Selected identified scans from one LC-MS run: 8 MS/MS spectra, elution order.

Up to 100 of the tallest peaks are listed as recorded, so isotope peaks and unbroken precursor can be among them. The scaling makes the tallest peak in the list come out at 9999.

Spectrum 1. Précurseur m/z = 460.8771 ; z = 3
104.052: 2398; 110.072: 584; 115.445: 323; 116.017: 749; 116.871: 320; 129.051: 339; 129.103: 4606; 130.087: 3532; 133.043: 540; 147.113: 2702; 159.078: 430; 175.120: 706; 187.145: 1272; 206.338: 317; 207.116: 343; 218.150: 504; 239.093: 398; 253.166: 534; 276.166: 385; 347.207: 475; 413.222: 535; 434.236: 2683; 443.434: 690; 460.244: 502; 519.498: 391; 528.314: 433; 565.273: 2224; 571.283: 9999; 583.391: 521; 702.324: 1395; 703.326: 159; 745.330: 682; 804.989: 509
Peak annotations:
| m/z | ion |
|---|---|
| 175.120 | y1 +R |
| 276.166 | y2 +T |
| 347.207 | y3 +A |
| 434.236 | y4 +S |
| 565.273 | y5 +M |
| 413.222 | b4 |
| 207.116 | b4 2+ |
| 104.052 | imm(M) |
| 133.043 | imm(C(cam)) |
Interpretation: RAQGC(+57.02)DGAMSATR [0.99]

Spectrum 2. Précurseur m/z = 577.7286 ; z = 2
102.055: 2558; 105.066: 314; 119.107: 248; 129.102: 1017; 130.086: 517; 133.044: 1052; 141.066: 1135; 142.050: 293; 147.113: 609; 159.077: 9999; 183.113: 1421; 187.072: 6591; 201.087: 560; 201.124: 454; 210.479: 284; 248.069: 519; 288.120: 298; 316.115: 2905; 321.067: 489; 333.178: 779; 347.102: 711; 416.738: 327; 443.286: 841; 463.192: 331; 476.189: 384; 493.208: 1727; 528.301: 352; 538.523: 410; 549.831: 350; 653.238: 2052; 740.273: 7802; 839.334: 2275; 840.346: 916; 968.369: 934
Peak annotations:
| m/z | ion |
|---|---|
| 147.113 | y1 +K |
| 333.178 | y3 +GE |
| 493.208 | y4 +C(+57.02) |
| 653.238 | y5 +C(+57.02) |
| 740.273 | y6 +S |
| 839.334 | y7 +V |
| 968.369 | y8 +E |
| 187.072 | b2 +DA |
| 316.115 | b3 +E |
| 129.102 | y1-H2O |
| 130.086 | y1-NH3 |
| 476.189 | y4-NH3 |
| 159.077 | a2 |
| 288.120 | a3 |
| 201.087 | internal AE |
| 248.069 | internal SC(+57.02) |
| 321.067 | internal C(+57.02)C(+57.02) |
| 347.102 | internal C(+57.02)GE |
| 102.055 | imm(E) |
| 133.044 | imm(C(cam)) |
Interpretation: DAEVSC(+57.02)C(+57.02)GEK [0.99]

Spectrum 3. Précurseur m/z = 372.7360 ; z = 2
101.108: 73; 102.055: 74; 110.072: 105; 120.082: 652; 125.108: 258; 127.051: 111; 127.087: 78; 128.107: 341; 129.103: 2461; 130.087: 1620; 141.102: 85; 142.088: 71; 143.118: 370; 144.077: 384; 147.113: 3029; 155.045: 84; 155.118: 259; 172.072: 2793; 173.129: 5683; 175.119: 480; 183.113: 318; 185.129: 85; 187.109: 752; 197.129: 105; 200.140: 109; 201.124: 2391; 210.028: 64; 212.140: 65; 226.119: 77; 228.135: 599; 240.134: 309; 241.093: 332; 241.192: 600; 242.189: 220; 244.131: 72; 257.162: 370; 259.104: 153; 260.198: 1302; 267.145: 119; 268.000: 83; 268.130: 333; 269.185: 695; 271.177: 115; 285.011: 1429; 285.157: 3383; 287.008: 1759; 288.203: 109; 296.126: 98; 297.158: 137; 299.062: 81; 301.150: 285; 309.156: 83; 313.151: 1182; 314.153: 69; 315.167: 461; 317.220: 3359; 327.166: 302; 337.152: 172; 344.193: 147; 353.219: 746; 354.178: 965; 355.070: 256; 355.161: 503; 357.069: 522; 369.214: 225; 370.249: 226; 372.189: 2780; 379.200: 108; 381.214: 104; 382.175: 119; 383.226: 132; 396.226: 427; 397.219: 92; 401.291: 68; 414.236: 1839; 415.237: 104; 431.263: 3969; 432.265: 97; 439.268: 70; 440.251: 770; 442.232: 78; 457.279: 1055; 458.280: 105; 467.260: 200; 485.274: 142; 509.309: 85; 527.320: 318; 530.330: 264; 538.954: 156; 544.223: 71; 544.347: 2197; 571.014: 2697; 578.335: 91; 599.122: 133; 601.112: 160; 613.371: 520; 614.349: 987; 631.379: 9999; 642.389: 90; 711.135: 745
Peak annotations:
| m/z | ion |
|---|---|
| 147.113 | y1 +K |
| 260.198 | y2 +L |
| 317.220 | y3 +G |
| 431.263 | y4 +N |
| 544.347 | y5 +I |
| 631.379 | y6 +S |
| 201.124 | b2 +IS |
| 485.274 | b5 +ING |
| 129.103 | y1-H2O |
| 130.087 | y1-NH3 |
| 242.189 | y2-H2O |
| 414.236 | y4-NH3 |
| 527.320 | y5-NH3 |
| 613.371 | y6-H2O |
| 614.349 | y6-NH3 |
| 183.113 | b2-H2O |
| 467.260 | b5-H2O |
| 173.129 | a2 |
| 457.279 | a5 |
| 144.077 | internal NG-CO |
| 172.072 | internal NG |
| 200.140 | internal IN-CO |
| 228.135 | internal IN |
| 285.157 | internal ING |
| 297.158 | internal SIN-H2O |
| 315.167 | internal SIN |
| 372.189 | internal SING |
| 101.108 | imm(K) |
| 415.237 | y4-NH3 isotope |
| 432.265 | y4 isotope |
| 458.280 | a5 isotope |
Interpretation: ISINGLK [0.95]

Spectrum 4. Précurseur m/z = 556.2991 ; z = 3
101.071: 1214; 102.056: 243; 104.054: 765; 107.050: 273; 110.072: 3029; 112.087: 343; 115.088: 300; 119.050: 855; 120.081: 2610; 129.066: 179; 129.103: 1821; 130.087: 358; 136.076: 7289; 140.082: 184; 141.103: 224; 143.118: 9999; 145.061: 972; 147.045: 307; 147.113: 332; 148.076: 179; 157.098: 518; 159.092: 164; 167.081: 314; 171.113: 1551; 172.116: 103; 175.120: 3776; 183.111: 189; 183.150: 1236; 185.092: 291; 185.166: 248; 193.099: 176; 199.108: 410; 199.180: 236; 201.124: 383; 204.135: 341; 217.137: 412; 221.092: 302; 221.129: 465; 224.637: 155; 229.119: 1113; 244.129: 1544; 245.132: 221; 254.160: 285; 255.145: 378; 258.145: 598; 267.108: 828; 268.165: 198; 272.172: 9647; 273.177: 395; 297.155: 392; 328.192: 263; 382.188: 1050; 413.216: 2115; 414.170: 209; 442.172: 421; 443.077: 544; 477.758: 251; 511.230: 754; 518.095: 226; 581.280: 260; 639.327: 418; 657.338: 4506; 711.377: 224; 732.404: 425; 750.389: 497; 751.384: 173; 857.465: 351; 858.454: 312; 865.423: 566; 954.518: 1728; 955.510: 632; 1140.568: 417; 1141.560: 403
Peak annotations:
| m/z | ion |
|---|---|
| 147.113 | y1 +K |
| 413.216 | y3 +HE |
| 657.338 | y5 +PF |
| 477.758 | y8 2+ +PSL |
| 1140.568 | y10 +DA |
| 171.113 | b2 +GI |
| 258.145 | b3 +S |
| 129.103 | y1-H2O |
| 130.087 | y1-NH3 |
| 639.327 | y5-H2O |
| 297.155 | b4-H2O |
| 143.118 | a2 |
| 244.129 | internal SGV |
| 382.188 | internal PFH |
| 511.230 | internal PFHE |
| 102.056 | imm(E) |
| 110.072 | imm(H) |
| 120.081 | imm(F) |
| 172.116 | b2 isotope |
| 245.132 | internal SGV isotope |
Interpretation: GISGVIDAPSLPFHEK [0.99]

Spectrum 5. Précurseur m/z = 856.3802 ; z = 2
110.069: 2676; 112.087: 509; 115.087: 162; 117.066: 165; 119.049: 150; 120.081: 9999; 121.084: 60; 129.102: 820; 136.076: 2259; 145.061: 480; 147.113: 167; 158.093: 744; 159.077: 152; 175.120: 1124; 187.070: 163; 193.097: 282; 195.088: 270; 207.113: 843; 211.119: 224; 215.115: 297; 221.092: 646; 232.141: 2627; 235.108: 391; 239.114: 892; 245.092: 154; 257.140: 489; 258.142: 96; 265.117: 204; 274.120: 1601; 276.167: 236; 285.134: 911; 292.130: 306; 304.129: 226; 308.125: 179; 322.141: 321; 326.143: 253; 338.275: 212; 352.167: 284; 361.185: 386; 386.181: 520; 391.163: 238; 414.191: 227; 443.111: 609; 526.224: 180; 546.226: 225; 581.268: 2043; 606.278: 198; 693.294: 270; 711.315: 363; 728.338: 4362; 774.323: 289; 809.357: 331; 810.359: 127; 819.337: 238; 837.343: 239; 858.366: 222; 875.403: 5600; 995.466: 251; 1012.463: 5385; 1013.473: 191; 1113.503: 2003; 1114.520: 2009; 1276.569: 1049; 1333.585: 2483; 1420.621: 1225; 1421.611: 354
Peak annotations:
| m/z | ion |
|---|---|
| 175.120 | y1 +R |
| 232.141 | y2 +G |
| 361.185 | y3 +E |
| 581.268 | y5 +GY |
| 728.338 | y6 +F |
| 875.403 | y7 +F |
| 1012.463 | y8 +H |
| 1113.503 | y9 +T |
| 1276.569 | y10 +Y |
| 1333.585 | y11 +G |
| 1420.621 | y12 +S |
| 145.061 | b2 +GS |
| 292.130 | b3 +F |
| 837.343 | b8 |
| 158.093 | y1-NH3 |
| 215.115 | y2-NH3 |
| 711.315 | y6-NH3 |
| 858.366 | y7-NH3 |
| 274.120 | b3-H2O |
| 819.337 | b8-H2O |
| 117.066 | a2 |
| 809.357 | a8 |
| 159.077 | internal EG-CO |
| 187.070 | internal EG |
| 193.097 | internal GY-CO |
| 207.113 | internal SF-CO |
| 211.119 | internal TH-CO |
| 221.092 | internal GY |
| 235.108 | internal SF |
| 239.114 | internal TH |
| 257.140 | internal HF-CO |
| 265.117 | internal YT |
| 285.134 | internal HF |
| 304.129 | internal SFS-H2O |
| 308.125 | internal SGY |
| 322.141 | internal SFS |
| 352.167 | internal FFG |
| 386.181 | internal THF |
| 110.069 | imm(H) |
| 112.087 | imm(R-NH3) |
| 120.081 | imm(F) |
| 136.076 | imm(Y) |
| 121.084 | imm(F) isotope |
| 258.142 | internal HF-CO isotope |
| 810.359 | a8 isotope |
| 1013.473 | y8 isotope |
Interpretation: GSFSGYTHFFGYEGR [0.99]

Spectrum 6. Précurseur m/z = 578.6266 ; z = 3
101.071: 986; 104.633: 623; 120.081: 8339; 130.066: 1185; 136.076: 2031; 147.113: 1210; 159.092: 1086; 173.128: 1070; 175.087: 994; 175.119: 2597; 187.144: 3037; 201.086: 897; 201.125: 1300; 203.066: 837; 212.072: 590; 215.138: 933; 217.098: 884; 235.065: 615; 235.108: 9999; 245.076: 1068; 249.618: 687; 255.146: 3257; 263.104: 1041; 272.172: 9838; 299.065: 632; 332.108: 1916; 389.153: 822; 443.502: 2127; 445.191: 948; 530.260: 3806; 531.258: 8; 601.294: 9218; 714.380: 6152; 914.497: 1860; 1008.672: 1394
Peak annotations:
| m/z | ion |
|---|---|
| 175.119 | y1 +R |
| 272.172 | y2 +P |
| 530.260 | y4 +EE |
| 601.294 | y5 +A |
| 714.380 | y6 +I |
| 914.497 | y8 +TV |
| 263.104 | b2 +DF |
| 255.146 | y2-NH3 |
| 235.108 | a2 |
| 173.128 | internal TV-CO |
| 187.144 | internal IT-CO |
| 201.086 | internal AE |
| 201.125 | internal TV |
| 203.066 | internal SD |
| 215.138 | internal IT |
| 245.076 | internal DE |
| 332.108 | internal SDE |
| 445.191 | internal SDEL |
| 120.081 | imm(F) |
| 531.258 | y4 isotope |
Interpretation: DFSDELITVIAEEPR [0.99]

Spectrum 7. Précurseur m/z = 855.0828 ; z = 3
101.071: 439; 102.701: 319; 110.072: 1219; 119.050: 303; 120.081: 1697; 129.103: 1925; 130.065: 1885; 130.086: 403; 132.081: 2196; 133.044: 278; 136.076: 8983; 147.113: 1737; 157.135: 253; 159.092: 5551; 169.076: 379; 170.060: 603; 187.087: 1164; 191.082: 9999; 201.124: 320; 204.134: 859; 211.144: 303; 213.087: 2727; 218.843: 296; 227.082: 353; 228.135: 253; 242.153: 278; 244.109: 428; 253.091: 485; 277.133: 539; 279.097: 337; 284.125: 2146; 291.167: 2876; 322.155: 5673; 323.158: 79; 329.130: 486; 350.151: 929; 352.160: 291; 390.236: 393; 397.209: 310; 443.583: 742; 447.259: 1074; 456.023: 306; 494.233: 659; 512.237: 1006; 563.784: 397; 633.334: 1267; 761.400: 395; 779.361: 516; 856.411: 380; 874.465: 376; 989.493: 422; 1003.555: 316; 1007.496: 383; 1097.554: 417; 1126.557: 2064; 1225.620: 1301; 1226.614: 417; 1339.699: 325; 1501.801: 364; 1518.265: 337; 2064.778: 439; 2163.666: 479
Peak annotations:
| m/z | ion |
|---|---|
| 147.113 | y1 +K |
| 204.134 | y2 +G |
| 291.167 | y3 +S |
| 390.236 | y4 +V |
| 447.259 | y5 +G |
| 633.334 | y6 +W |
| 761.400 | y7 +Q |
| 874.465 | y8 +L |
| 989.493 | y9 +D |
| 1126.557 | y10 +H |
| 563.784 | y10 2+ |
| 1225.620 | y11 +V |
| 1501.801 | y13 +YI |
| 350.151 | b2 +YW |
| 129.103 | y1-H2O |
| 130.086 | y1-NH3 |
| 322.155 | a2 |
| 213.087 | internal PD |
| 244.109 | internal WG |
| 253.091 | internal HD |
| 279.097 | internal DY |
| 284.125 | internal PDA |
| 352.160 | internal VHD |
| 397.209 | internal PDAI |
| 494.233 | internal HDLQ |
| 512.237 | internal PDAID |
| 101.071 | imm(Q) |
| 110.072 | imm(H) |
| 136.076 | imm(Y) |
| 159.092 | imm(W) |
| 323.158 | a2 isotope |
| 1226.614 | y11 isotope |
Interpretation: YWGGSPDAIDYIVHDLQWGVSGK [0.98]

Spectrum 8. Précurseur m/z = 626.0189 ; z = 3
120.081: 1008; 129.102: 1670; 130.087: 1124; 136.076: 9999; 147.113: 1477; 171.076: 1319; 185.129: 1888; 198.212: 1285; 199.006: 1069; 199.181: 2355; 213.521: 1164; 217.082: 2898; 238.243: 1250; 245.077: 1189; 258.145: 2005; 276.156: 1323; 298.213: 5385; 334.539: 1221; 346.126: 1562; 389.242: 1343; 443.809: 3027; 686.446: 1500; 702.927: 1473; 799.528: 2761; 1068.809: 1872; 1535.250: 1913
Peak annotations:
| m/z | ion |
|---|---|
| 147.113 | y1 +K |
| 276.156 | y2 +E |
| 389.242 | y3 +L |
| 686.446 | y6 +ALI |
| 799.528 | y7 +L |
| 217.082 | b2 +TD |
| 346.126 | b3 +E |
| 129.102 | y1-H2O |
| 130.087 | y1-NH3 |
| 258.145 | y2-H2O |
| 185.129 | internal LA |
| 245.077 | internal DE |
| 298.213 | internal ILA |
| 136.076 | imm(Y) |
Interpretation: TDEINLDYILALILEK [0.90]

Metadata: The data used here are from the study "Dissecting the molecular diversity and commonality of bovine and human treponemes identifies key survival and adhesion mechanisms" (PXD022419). Conditions of this sample: material: cell pellet. Digestion enzyme: trypsin. Spectra were acquired on Q Exactive.